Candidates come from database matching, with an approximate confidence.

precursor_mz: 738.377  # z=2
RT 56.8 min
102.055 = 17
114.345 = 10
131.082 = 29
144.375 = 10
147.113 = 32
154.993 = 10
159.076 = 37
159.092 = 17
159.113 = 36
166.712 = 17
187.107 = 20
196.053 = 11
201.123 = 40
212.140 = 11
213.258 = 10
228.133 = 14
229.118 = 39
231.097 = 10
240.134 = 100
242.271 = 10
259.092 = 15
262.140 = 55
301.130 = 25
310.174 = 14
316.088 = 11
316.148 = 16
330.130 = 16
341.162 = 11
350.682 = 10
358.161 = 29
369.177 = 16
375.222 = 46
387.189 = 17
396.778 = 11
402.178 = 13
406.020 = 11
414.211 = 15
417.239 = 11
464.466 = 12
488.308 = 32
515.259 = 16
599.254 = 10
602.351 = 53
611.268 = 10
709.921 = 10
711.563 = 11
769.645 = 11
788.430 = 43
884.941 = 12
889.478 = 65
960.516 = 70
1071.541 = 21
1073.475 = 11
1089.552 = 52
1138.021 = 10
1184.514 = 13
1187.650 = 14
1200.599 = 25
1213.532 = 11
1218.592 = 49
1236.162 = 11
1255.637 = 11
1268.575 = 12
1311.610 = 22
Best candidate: ASVEEATWNLLDK (confidence 99%)
PTMs: none
Monoisotopic mass: 1474.7304 Da
Share of listed intensity explained: 77%
Protein's organism: Homo sapiens
Neutral mass: 1474.739 Da
Order not shown by the fragments: A1-S2
Assignments:
102.055 = 17 immonium E
114.345 = 10 ?
131.082 = 29 a(2)
144.375 = 10 ?
147.113 = 32 y(1)
154.993 = 10 ?
159.076 = 37 b(2)
159.092 = 17 immonium W
159.113 = 36 int(SV-CO)
166.712 = 17 ?
187.107 = 20 int(SV)
196.053 = 11 ?
201.123 = 40 int(VE-CO)
212.140 = 11 ?
213.258 = 10 ?
228.133 = 14 int(NL)
229.118 = 39 int(VE)
231.097 = 10 int(EE-CO)
240.134 = 100 b(3)-H2O
242.271 = 10 ?
259.092 = 15 int(EE)
262.140 = 55 y(2)
301.130 = 25 int(WN)
310.174 = 14 ?
316.088 = 11 ?
316.148 = 16 int(SVE)
330.130 = 16 int(EEA)
341.162 = 11 ?
350.682 = 10 ?
358.161 = 29 int(VEE)
369.177 = 16 b(4)-H2O
375.222 = 46 y(3)
387.189 = 17 b(4)
396.778 = 11 ?
402.178 = 13 int(TWN)
406.020 = 11 ?
414.211 = 15 int(WNL)
417.239 = 11 ?
464.466 = 12 ?
488.308 = 32 y(4)
515.259 = 16 int(TWNL)
599.254 = 10 ?
602.351 = 53 y(5)
611.268 = 10 ?
709.921 = 10 ?
711.563 = 11 ?
769.645 = 11 ?
788.430 = 43 y(6)
884.941 = 12 ?
889.478 = 65 y(7)
960.516 = 70 y(8)
1071.541 = 21 y(9)-H2O
1073.475 = 11 ?
1089.552 = 52 y(9)
1138.021 = 10 ?
1184.514 = 13 ?
1187.650 = 14 ?
1200.599 = 25 y(10)-H2O
1213.532 = 11 ?
1218.592 = 49 y(10)
1236.162 = 11 ?
1255.637 = 11 ?
1268.575 = 12 ?
1311.610 = 22 b(12)-H2O

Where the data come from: This sample is of Homo sapiens origin. Experimental condition: clinical group: histologically normal; time: adult; material: heart; extract: basic reversed-phase peptide fractionation; method: basic reversed-phase fractionation, LTQ Orbitrap Velos; fraction: 05. Peptide fragmentation: HCD.